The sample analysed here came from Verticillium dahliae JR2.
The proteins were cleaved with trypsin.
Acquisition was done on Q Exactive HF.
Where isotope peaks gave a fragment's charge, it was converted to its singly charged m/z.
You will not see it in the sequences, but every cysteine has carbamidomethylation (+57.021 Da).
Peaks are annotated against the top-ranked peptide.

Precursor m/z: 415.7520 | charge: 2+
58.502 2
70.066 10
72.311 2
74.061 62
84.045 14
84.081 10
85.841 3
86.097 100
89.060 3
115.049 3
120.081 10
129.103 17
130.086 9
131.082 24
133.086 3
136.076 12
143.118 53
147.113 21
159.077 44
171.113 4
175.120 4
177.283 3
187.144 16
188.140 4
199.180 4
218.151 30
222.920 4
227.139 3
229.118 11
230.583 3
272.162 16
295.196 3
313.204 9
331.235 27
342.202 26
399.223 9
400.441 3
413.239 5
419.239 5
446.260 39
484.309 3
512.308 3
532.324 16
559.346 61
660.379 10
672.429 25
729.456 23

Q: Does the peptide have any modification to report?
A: No, nothing to report.

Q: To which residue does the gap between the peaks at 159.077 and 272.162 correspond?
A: The difference is 113.085, which corresponds to leucine or isoleucine (L/I), residue mass 113.084.

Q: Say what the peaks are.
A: a1 (74.061), K-17 immonium (84.081), L/I immonium (86.097), y1-18 (129.103), y1-17 (130.086), a2 (131.082), internal-GL-28 (143.118), y1 (147.113), b2 (159.077), internal-GL (171.113), y2 (218.151), internal-LD (229.118), b3 (272.162), y3 (331.235), internal-LLD (342.202), internal-GLLD (399.223), internal-LDLA (413.239), y4 (446.260), y5 (559.346), y6 (672.429), y7 (729.456)

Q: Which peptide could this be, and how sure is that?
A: TGLLDLAK 99%

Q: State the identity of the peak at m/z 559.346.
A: m/z 559.346 is due to y5, that is, the last 5 residues (LDLAK), charge 1+.

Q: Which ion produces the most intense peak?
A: You are looking at L/I immonium at m/z 86.097, which corresponds to the immonium ion of leucine or isoleucine.

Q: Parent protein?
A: MGS-like domain-containing protein (BJF96_g4752, A0A2J8CVR0), residues 15 to 22.

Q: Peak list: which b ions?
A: b2 and b3.